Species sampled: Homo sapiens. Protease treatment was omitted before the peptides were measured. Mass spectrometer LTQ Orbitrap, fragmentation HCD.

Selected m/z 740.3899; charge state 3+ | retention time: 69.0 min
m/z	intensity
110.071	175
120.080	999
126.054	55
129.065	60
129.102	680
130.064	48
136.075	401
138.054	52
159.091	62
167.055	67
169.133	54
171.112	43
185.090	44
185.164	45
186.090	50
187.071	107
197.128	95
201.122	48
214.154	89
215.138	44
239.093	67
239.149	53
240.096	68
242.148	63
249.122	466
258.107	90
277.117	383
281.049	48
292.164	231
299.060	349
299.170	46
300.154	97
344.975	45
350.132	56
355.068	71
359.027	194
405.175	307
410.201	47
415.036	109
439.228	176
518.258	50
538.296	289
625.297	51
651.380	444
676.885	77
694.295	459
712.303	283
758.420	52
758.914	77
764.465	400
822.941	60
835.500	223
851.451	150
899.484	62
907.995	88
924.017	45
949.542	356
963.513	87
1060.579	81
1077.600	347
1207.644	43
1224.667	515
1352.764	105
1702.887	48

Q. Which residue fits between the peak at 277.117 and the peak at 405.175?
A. Gap 128.058: glutamine (Q), residue mass 128.059.

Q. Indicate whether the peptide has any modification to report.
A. No reportable modification.

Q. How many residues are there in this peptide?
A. 18 amino acid residues.

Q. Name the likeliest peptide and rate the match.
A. FEQLGEYKFQNALLVRYT
Estimated probability: 99%

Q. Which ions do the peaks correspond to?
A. 439.228 -> y3 | 538.296 -> y4 | 651.380 -> y5 | 764.465 -> y6 | 835.500 -> y7 | 949.542 -> y8 | 1077.600 -> y9 | 1224.667 -> y10 | 1352.764 -> y11 | 676.885 -> y11 2+ | 758.420 -> y12 2+ | 822.941 -> y13 2+ | 851.451 -> y14 2+ | 907.995 -> y15 2+ | 277.117 -> b2 | 405.175 -> b3 | 518.258 -> b4 | 1060.579 -> y9-NH3 | 1207.644 -> y10-NH3 | 899.484 -> y15-NH3 2+ | 963.513 -> y16-NH3 2+ | 249.122 -> a2 | 171.112 -> internal LG | 187.071 -> internal GE | 214.154 -> internal QL-CO | 240.096 -> internal EQ-H2O | 242.148 -> internal QL | 258.107 -> internal EQ | 292.164 -> internal YK | 299.170 -> internal QLG | 300.154 -> internal LGE | 350.132 -> internal GEY | 120.080 -> imm. F | 136.075 -> imm. Y

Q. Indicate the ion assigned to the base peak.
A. Identity of m/z 120.080: imm. F - the immonium ion of phenylalanine.